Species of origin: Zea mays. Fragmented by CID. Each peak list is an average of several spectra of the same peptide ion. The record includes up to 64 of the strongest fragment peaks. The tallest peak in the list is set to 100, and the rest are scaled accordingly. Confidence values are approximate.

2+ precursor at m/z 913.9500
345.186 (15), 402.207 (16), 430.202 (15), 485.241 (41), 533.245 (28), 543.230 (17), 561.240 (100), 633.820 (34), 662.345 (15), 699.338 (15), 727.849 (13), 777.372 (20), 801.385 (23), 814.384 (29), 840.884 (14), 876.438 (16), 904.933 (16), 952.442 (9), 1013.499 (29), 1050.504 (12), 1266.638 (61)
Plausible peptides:
- GPAFGMPGVHVDGMDVLK | 0.99
Molecular formula: C81H127N21O23S2
Intensity explained: 88%
Cleavages seen: 9 of 17
Peak annotations:
402.207	a5
430.202	b5
533.245	a6
543.230	b6-H2O
561.240	b6
633.820	y12(2+)
662.345	y6
699.338	y13(2+)
727.849	y14(2+)
777.372	y7
801.385	y15(2+)
814.384	b9
840.884	b17(2+)
876.438	y8
904.933	prec-H2O(2+)
1013.499	y9
1050.504	b11
1266.638	y12